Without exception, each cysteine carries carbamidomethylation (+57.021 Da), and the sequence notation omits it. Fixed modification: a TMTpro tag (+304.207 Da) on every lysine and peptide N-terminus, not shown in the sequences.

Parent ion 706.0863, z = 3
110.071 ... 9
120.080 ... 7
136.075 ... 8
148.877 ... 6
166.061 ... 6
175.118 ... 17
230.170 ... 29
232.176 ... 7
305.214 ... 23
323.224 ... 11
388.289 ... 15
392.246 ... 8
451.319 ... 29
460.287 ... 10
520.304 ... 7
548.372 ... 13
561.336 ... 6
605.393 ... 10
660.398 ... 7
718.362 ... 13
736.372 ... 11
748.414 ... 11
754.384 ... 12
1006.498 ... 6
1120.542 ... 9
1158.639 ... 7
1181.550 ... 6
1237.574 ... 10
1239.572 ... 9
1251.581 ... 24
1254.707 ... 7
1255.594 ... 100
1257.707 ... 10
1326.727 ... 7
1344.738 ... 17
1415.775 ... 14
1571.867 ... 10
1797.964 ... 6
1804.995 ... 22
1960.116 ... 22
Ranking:
#1 SQLDEENLKK	90%
Modifications: only the fixed ones; Chemical formula: C74[13C]21H161N17[15N]6O29; Precursor error: +0.6 ppm; Intensity explained: 18%; Protein match: Serine/threonine-protein kinase SIK3 (Sik3, Q6P4S6); Taxon: Mus musculus; Precursor neutral mass: 2115.237 Da; Order not fixed by the main ion series: L3-D4, L8-K9
Identified fragments:
| m/z | ion |
|---|---|
| 451.32 | y1+ |
| 305.21 | intact tag |
| 748.41 | b4+ |
| 605.39 | a3+ |
| 1120.54 | b7+ |
| 392.25 | b1+ |
| 520.30 | b2+ |
| 1006.50 | b6+ |

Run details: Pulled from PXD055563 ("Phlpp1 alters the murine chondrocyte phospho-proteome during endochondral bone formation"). The sample derives from Mus musculus. The sample: material: chondrocytes; extract: total protein (unenriched); fraction: 02. For digestion, trypsin was used. For these measurements the instrument was Orbitrap Fusion Lumos.